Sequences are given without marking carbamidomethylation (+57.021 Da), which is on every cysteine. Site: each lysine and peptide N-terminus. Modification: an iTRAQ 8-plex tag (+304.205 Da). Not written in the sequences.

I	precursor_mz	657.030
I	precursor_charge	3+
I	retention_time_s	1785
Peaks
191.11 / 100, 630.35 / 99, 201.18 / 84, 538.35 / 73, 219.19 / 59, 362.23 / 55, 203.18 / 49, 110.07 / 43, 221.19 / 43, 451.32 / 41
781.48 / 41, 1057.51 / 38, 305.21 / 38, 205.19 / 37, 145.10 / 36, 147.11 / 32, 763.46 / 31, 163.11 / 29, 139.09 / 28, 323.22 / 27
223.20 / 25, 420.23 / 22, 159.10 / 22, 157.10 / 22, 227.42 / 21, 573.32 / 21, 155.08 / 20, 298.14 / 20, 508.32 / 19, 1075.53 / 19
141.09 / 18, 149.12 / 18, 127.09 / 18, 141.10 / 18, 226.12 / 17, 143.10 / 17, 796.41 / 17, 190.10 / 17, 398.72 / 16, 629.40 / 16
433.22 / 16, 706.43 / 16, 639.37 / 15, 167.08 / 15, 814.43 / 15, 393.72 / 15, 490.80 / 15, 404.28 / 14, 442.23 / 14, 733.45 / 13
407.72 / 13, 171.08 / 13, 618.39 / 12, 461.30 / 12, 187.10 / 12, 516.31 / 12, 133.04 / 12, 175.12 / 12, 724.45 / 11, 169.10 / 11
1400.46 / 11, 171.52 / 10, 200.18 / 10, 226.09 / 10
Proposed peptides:
- GPGGGPSSSSIGSVSK (near certain)
Mods: only the fixed ones
Matched intensity: 31%
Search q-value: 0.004
Source protein: THO complex subunit 2 (THOC2, A0A452F259)
Species: Capra hircus
Fragment matches: intact tag (305.21), b1+ (362.23), y1+ (451.32), b3+ (516.31), y2+ (538.35), b4+ (573.32), b5+ (630.35), y4-H2O+ (706.43), y4+ (724.45), y5-H2O+ (763.46), y5+ (781.48), b7-H2O+ (796.41), b7+ (814.43), b10-H2O+ (1057.51), b10+ (1075.53)

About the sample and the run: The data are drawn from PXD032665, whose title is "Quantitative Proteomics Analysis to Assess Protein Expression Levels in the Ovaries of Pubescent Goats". Species sampled: Capra hircus. Experimental condition: strain: Anhui white goat; material: ovary; itraq mix: prepubertal and pubertal ovaries. Peptides were produced with trypsin as the protease. Spectrometer: Q Exactive HF.